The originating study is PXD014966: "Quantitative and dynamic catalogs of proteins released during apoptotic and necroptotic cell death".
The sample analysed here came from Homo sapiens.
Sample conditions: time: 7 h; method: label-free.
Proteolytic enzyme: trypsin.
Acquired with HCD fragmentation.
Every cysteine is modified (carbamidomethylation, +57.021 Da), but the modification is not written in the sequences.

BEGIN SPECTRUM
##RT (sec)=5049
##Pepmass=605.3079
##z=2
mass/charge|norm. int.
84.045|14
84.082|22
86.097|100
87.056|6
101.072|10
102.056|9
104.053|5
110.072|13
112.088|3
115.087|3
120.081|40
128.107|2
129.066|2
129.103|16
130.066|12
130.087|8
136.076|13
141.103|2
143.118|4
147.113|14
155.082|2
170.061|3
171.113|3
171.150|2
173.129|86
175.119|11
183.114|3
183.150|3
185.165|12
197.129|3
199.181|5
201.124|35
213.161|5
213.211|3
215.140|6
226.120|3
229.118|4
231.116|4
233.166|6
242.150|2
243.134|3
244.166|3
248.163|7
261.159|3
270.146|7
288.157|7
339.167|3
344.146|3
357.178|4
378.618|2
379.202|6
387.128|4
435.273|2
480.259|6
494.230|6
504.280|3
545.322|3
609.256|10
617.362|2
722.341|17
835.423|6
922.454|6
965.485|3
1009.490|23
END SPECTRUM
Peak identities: y_1 +K 147.11, y_2 +T 248.16, y_3 +M 379.20, y_4 +D 494.23, y_5 +D 609.26, y_6 +L 722.34, y_7 +L 835.42, y_8 +S 922.45, y_9 +S 1009.49, b_2 +SL 201.12, b_3 +S 288.16, y_1-H2O 129.10, y_1-NH3 130.09, b_2-H2O 183.11, b_3-H2O 270.15, b_4-H2O 357.18, a_2 173.13, int LD 229.12, int LDD 344.15, imm(K-NH3) 84.08, imm(L/I) 86.10, imm(M) 104.05
Proposed sequence: SLSSLLDDMTK (confidence 99%)
Monoisotopic mass: 1208.5959 Da | Precursor mass error: +4.5 ppm | Intensity explained: 62% | Bond coverage: 9 of 10 | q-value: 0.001 | Taxon: Homo sapiens | Neutral mass: 1208.601 Da | Order not shown by the fragments: S1-L2